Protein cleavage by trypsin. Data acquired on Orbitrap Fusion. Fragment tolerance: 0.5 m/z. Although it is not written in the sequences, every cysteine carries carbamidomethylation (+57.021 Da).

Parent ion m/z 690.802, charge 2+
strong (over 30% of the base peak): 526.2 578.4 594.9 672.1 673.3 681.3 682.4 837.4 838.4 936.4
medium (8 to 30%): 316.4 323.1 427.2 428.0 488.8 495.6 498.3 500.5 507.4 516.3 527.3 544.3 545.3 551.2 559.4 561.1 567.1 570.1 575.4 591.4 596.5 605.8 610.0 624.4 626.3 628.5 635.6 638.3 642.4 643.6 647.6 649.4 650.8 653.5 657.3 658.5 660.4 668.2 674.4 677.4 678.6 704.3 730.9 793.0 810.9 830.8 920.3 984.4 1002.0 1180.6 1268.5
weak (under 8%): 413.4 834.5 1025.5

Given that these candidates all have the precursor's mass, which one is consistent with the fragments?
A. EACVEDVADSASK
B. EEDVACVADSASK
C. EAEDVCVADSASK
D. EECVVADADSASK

Answer: C
Matching the b and y ions to the spectrum gives 6 for A, 7 for B, 10 for C and 3 for D.

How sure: firm, 99%
Peaks accounted for: 507.4 y5, 578.4 y6, 677.4 y7, 837.4 y8, 936.4 y9, 1180.6 y11, 626.3 y12++, 544.3 b5, 704.3 b6, 660.4 y7-NH3, 427.2 b4-H2O, 516.3 a5, 526.2 b5-H2O or y10++, 681.3 precursor-H2O++, 428.0 b4-H2O iso1, 838.4 y8 iso1